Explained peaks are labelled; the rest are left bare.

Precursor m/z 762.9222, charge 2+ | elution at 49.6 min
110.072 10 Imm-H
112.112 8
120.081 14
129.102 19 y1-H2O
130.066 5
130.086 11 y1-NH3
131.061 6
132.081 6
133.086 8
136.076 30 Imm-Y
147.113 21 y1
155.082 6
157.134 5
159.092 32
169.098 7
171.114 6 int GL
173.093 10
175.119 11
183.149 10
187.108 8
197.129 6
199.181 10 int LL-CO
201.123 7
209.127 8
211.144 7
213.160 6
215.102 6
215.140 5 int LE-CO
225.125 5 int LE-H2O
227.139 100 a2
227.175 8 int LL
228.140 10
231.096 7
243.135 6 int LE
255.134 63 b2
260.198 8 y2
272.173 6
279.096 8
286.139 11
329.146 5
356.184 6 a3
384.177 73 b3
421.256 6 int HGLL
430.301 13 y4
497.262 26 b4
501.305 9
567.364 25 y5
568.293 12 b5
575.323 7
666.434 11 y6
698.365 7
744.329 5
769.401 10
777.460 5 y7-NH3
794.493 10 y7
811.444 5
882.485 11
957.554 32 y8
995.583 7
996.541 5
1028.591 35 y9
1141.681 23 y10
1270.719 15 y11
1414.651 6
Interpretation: (+26.02)-DLELAYQVHGLLK
Estimated probability: 85%
Other possibilities: something else - 15%
Modified residues: an acetaldehyde adduct on the N-terminus
Error: -3.2 ppm
Intensity explained: 67%
Cleavages seen: 10 of 12
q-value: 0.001
From protein: Small ribosomal subunit protein mS39 (PTCD3, Q96EY7)
Taxon: Homo sapiens
Observed mass: 1523.830 Da
Residues the ladder does not order: D1-L2, G10-L11

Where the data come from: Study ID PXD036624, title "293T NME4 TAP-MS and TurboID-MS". The origin of the sample is Homo sapiens. Experimental condition: strain: HEK293T; material: cells; treatment: bait: NME4. Digestion protease: trypsin. The mass spectrometer used was Q Exactive HF, with HCD as the fragmentation method.